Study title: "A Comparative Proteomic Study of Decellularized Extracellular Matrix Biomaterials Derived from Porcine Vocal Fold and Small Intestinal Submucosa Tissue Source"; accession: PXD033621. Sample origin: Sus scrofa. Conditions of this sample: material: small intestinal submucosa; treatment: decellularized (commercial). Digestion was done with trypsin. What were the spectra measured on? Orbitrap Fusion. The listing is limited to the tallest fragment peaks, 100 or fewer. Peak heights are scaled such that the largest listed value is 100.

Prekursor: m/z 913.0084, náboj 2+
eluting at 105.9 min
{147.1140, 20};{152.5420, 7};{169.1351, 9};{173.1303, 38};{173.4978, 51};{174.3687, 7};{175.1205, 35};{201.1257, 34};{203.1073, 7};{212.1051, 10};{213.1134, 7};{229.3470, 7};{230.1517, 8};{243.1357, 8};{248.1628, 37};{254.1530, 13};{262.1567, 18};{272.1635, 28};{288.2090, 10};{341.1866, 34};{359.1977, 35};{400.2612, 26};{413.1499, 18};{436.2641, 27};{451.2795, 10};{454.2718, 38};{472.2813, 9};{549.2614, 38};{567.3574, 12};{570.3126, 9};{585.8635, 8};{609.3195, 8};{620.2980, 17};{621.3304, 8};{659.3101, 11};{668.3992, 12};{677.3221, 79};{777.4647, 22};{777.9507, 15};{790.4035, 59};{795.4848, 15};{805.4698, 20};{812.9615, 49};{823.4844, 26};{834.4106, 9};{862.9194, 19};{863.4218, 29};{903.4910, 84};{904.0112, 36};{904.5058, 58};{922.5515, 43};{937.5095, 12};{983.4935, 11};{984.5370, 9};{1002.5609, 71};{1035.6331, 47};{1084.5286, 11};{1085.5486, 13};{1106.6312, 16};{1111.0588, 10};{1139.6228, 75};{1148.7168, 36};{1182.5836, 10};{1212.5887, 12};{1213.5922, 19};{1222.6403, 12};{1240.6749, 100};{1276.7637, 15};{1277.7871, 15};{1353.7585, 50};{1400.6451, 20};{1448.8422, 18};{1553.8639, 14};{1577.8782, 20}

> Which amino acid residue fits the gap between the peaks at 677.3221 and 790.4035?
The step is 113.0814; leucine or isoleucine (L/I) has residue mass 113.0841 and matches it.

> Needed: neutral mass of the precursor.
1824.002 Da; that is (m/z − 1.00728) times 2.

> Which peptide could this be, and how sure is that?
1. SIASLLTHVLLGAGDETK (99%)

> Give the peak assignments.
{"y1": 147.1140, "a2": 173.1303, "b2": 201.1257, "y2-H2O": 230.1517, "y2": 248.1628, "b3-H2O": 254.1530, "b3": 272.1635, "b4-H2O": 341.1866, "b4": 359.1977, "b5-H2O": 454.2718, "b5": 472.2813, "y5": 549.2614, "b6-H2O": 567.3574, "y11 2+": 570.3126, "y6": 620.2980, "y7-H2O": 659.3101, "b7-H2O": 668.3992, "y7": 677.3221, "y8": 790.4035, "a8": 795.4848, "b8-H2O": 805.4698, "y16 2+": 812.9615, "b8": 823.4844, "y9": 903.4910, "precursor-H2O 2+": 904.0112, "precursor-NH3 2+": 904.5058, "b9": 922.5515, "y10-H2O": 984.5370, "y10": 1002.5609, "b10": 1035.6331, "y11": 1139.6228, "b11": 1148.7168, "y12-H2O": 1222.6403, "y12": 1240.6749, "b13": 1276.7637, "y13": 1353.7585, "b15": 1448.8422, "y15": 1553.8639, "b16": 1577.8782}

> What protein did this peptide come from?
Serpin domain-containing protein (A0A8D1YTQ7), residues 215 to 232 (not unique: other genes encoding it, 18).

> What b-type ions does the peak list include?
b2, b3, b4, b5, b8, b9, b10, b11, b13, b15 and b16.

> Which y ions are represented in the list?
y1, y2, y5, y6, y7, y8, y9, y10, y11, y12, y13, y15 and y16.